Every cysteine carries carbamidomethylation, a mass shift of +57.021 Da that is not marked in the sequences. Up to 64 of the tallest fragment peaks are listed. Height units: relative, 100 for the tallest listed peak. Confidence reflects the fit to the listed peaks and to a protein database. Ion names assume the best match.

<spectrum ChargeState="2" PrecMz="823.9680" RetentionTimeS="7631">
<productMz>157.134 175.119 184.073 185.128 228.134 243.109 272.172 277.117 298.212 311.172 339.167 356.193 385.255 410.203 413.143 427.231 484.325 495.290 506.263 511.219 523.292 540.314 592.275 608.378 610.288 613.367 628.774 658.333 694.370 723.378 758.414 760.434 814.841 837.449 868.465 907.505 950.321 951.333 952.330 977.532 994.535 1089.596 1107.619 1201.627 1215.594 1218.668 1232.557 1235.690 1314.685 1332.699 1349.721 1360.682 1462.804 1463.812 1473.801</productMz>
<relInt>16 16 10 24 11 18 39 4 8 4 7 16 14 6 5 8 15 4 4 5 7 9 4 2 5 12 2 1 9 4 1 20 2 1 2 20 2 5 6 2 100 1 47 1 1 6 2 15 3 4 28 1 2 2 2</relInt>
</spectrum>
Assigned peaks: 175.119 (y1); 272.172 (y2); 385.255 (y3); 484.325 (y4); 613.367 (y5); 760.434 (y6); 907.505 (y7); 994.535 (y8); 1107.619 (y9); 1349.721 (y11); 1462.804 (y12); 185.128 (b2); 298.212 (b3); 540.314 (b5); 1332.699 (y11-NH3); 523.292 (b5-NH3); 157.134 (a2); 228.134 (IN internal); 243.109 (NQ internal); 277.117 (FE internal); 356.193 (INQ internal); 511.219 (SFFE internal); 1463.812 (y12 isotope)
Candidates, best first:
  ALINQISFFEVIPR [99%]
PTMs: none; Chemical formula: C78H123N19O20; Calculated monoisotopic mass: 1645.9192 Da; Precursor mass error: +1.4 ppm; Share of listed intensity explained: 78%; Bond coverage: 11 of 13; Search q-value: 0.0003; Protein: C3/C5 convertase (LOC106569366, A0ABM3CUK0); Order not shown by the fragments: A1-L2, N4-Q5

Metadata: The specimen is from Salmo salar. Sample conditions: material: blood plasma. Proteins were cut into peptides with trypsin. The mass spectrometer was Q Exactive.